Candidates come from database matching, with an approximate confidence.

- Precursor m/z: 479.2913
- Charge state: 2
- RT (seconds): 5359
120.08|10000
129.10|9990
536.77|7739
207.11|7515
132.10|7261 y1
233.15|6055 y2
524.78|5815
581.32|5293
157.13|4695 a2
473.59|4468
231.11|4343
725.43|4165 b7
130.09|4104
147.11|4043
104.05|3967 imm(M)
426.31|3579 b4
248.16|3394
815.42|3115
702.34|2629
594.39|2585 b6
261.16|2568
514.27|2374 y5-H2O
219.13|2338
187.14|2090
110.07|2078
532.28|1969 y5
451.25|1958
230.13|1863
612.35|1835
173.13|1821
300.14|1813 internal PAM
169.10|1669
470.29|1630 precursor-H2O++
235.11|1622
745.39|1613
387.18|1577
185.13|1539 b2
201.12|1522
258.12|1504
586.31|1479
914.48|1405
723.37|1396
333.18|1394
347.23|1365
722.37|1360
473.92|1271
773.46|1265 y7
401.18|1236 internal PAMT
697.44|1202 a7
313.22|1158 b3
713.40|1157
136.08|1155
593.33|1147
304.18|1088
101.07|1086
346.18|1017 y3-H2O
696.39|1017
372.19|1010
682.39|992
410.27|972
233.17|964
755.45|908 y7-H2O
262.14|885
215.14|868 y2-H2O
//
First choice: ALKIPAMTI [99%]
Mods: none
Elemental formula: C44H80N10O11S
Calculated mass: 956.5729 Da
Backbone bonds with an ion: 6 of 8
Precursor neutral mass: 956.568 Da
Specificity: one end was not made by the enzyme
Order taken from the database: A1-L2, P5-A6

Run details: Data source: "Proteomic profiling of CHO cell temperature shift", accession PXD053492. Organism of origin: Cricetulus griseus. The sample: strain: CHO-K1 (monoclonal antibody producing); material: cells; medium: SFM-II; treatment: temperature shift to 31 °C. The digest was prepared with trypsin. Which instrument and fragmentation? Orbitrap Eclipse and HCD.